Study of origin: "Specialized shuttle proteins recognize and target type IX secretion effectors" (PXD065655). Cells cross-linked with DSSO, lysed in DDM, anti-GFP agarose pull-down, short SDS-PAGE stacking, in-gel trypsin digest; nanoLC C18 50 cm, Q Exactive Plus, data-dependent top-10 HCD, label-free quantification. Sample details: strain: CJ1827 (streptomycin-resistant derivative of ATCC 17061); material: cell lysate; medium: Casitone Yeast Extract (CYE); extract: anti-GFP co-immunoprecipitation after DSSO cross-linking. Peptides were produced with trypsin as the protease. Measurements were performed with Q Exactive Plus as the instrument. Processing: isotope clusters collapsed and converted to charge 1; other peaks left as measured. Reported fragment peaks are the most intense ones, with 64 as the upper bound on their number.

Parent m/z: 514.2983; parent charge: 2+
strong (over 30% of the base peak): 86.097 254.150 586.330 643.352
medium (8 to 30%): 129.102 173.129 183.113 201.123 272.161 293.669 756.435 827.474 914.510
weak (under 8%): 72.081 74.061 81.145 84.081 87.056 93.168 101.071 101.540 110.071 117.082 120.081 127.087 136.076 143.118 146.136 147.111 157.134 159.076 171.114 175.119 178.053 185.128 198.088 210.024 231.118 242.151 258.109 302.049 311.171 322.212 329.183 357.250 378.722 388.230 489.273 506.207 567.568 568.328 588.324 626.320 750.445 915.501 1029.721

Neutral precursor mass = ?
The expression (m/z − 1.00728) × 2 evaluates to 1026.582 Da.

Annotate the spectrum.
mz,ion
86.097,imm(L/I)
143.118,int(LG-CO)
157.134,int(AL-CO)
159.076,int(SA)
171.114,int(LG)
173.129,a2
175.119,y1
183.113,b2-H2O
185.128,int(AL)
201.123,b2
242.151,int(ALG)
254.150,b3-H2O
272.161,b3
293.669,y6(2+)
329.183,int(SALG)
378.722,y8(2+)
489.273,y5
586.330,y6
626.320,y7-NH3
643.352,y7
756.435,y8
827.474,y9
914.510,y10

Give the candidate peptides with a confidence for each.
LSALGPGGLSR
Estimated probability: 0.99

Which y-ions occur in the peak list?
y1, y5, y6, y7, y8, y9 and y10.

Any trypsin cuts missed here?
No site was missed.

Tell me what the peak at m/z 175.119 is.
The ion observed at m/z 175.119 is y1. It represents the last residue (R), charge 1+.

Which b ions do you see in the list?
b2 and b3.